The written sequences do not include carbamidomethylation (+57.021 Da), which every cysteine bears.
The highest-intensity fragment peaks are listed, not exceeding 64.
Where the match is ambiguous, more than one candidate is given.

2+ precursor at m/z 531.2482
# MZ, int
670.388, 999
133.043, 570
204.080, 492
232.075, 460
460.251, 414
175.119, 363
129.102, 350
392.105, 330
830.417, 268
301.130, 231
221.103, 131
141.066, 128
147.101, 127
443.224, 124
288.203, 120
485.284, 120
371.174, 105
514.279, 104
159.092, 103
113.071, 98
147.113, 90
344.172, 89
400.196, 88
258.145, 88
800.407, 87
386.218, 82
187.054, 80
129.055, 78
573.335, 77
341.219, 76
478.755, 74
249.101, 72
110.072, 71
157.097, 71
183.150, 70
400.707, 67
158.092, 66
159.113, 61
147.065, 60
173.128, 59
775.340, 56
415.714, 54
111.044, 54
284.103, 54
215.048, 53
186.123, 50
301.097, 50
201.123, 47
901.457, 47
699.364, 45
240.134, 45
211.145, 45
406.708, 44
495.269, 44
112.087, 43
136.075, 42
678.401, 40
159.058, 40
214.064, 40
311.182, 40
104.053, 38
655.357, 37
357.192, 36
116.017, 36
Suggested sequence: CACPLPSTR 0.99
Mods: only the fixed ones
Precursor mass error: +2.3 ppm
Matched intensity: 56%
Backbone bonds with an ion: 6 of 8
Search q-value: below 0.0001
Protein: Uncharacterized protein (CHLRE_13g562250v5, A0A2K3CZ11)
Species: Chlamydomonas reinhardtii
Measured neutral mass: 1060.482 Da
Order not shown by the fragments: P6-T8
Fragment ions: 112.09 -> imm R-NH3, 133.04 -> a1, 158.09 -> y1-NH3, 175.12 -> y1, 183.15 -> int. PL-CO, 204.08 -> a2, 211.15 -> int. PL, 214.06 -> b2-H2O, 232.08 -> b2, 371.17 -> int. CPL, 392.11 -> b3, 406.71 -> y7-H2O++, 415.71 -> y7++, 443.22 -> y4-NH3, 460.25 -> y4, 573.34 -> y5, 670.39 -> y6, 830.42 -> y7, 901.46 -> y8

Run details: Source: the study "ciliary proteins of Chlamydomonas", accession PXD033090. Material from Chlamydomonas reinhardtii was analysed. The study asks how different transition zone proteins control the protein composition of cilia in Chlamydomonas reinhardtii. Cilia were isolated from wild type and three transition zone mutants (tctn1, cep290, nphp4) and profiled by label-free proteomics. Sample details: strain: 21gr (CC-1690, mt+); genotype: wild type; material: cilia. The sample was digested using trypsin. Tandem mass spectra were obtained on Q Exactive HF by means of HCD fragmentation.